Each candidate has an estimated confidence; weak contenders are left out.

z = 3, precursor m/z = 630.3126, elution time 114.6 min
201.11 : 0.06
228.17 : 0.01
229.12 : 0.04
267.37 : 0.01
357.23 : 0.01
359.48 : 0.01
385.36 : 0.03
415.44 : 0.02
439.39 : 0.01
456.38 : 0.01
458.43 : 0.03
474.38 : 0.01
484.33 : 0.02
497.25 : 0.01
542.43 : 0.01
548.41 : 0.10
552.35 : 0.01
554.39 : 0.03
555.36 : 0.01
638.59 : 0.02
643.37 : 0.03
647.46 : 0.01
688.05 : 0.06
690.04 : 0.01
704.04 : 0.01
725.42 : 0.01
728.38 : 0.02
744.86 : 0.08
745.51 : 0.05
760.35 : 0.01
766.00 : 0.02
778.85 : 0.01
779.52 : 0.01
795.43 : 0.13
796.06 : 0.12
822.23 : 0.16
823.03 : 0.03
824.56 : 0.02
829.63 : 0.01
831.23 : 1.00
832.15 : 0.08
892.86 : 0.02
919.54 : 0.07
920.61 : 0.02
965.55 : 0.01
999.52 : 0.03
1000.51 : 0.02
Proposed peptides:
- DIATNVEWMK[Carboxymethyl]ANPSVR	0.75
Explained peaks: 458.43: y4, 643.37: y6, 415.44: y7 2+, 688.05: y11 2+, 744.86: y12 2+, 795.43: y13 2+, 831.23: y14 2+, 229.12: b2, 548.41: y14-H2O 3+, 822.23: y14-H2O 2+ or y14-NH3 2+

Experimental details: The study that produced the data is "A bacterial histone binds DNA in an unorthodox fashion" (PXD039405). The sample: organism: Bdellovibrio bacteriovorus; material: cells; extract: sucrose gradient top fraction (soluble cytosolic proteins); method: LTQ Orbitrap Velos, CID, 120 min stepped gradient. Proteins were subjected to digestion with trypsin. Fragmented by CID. Expect fragment mass errors of up to 0.5 m/z.